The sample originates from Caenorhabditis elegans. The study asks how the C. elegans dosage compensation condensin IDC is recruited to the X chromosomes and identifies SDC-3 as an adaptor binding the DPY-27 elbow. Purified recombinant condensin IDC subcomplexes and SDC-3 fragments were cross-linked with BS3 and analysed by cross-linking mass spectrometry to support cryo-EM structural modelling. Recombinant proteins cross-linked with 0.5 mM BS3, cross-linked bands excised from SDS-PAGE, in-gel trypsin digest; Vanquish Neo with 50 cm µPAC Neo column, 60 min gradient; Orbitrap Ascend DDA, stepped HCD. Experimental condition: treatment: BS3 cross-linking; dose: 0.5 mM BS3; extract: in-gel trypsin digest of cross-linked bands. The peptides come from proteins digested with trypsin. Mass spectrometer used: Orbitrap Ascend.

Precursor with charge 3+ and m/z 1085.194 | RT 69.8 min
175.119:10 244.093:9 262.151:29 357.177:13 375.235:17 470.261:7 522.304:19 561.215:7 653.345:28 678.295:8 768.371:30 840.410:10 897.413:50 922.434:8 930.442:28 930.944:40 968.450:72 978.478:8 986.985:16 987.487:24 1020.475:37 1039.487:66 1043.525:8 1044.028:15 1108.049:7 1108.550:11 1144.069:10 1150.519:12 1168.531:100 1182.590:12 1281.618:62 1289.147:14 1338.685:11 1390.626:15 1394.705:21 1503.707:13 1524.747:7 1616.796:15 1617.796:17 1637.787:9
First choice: SMC(cam)SLVWRPSADILNELIEAAEDMFISR (prob. 99%)
Modifications: carbamidomethylation on C3
Formula: C141H225N37O45S3
Share of listed intensity explained: 92%
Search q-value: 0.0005
Residues whose order the peaks leave open: S1-V6, W7-R8, P9-D12, N15-E16
Peak annotations: y1 175.119, y2 262.151, y3 375.235, y4 522.304, y5 653.345, y6 768.371, y7 897.413, y8 968.450, y9 1039.487, y10 1168.531, y11 1281.618, y12 1394.705, y14 1637.787, b6 678.295, b8 1020.475, b12 1390.626, b13 1503.707, b14 1616.796, b16++ 930.442, b17++ 986.985, b18++ 1043.525, b19++ 1108.049, y10-H2O 1150.519, y20-H2O++ 1108.550, b5-H2O 561.215, b17-NH3++ 978.478, int(NE) 244.093, int(LNE) 357.177, int(ILNE) 470.261, b16++ isotope 930.944, b17++ isotope 987.487, b18++ isotope 1044.028, b14 isotope 1617.796